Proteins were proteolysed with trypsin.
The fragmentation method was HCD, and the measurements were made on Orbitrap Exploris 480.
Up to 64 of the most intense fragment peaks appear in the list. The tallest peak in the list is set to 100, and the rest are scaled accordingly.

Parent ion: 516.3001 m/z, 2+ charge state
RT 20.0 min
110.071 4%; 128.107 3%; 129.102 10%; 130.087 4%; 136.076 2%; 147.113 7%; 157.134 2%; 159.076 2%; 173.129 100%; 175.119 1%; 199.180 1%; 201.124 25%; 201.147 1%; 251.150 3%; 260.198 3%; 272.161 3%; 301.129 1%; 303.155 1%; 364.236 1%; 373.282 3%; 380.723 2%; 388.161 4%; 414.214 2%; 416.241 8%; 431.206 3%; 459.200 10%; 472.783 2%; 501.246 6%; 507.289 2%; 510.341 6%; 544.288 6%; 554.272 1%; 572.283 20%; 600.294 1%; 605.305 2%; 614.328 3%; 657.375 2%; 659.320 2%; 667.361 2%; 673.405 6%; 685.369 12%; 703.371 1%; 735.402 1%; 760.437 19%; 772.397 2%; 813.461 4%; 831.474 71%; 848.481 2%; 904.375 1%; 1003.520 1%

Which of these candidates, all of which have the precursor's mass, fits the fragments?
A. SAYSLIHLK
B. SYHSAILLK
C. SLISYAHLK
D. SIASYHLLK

Option D.

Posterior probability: 0.95
Fragment assignments: 110.071 -> imm H; 129.102 -> y1-H2O; 130.087 -> y1-NH3; 136.076 -> imm Y; 147.113 -> y1; 159.076 -> AS internal; 173.129 -> a2; 201.124 -> b2; 251.150 -> HL internal; 260.198 -> y2; 272.161 -> b3; 301.129 -> YH internal; 364.236 -> HLL internal; 373.282 -> y3; 380.723 -> y6²⁺; 388.161 -> SYH internal; 414.214 -> YHL internal; 416.241 -> y7²⁺; 459.200 -> ASYH internal; 472.783 -> y8²⁺; 501.246 -> SYHL internal; 507.289 -> precursor-H2O²⁺; 510.341 -> y4; 659.320 -> b6; 673.405 -> y5; 760.437 -> y6; 772.397 -> b7; 813.461 -> y7-H2O; 831.474 -> y7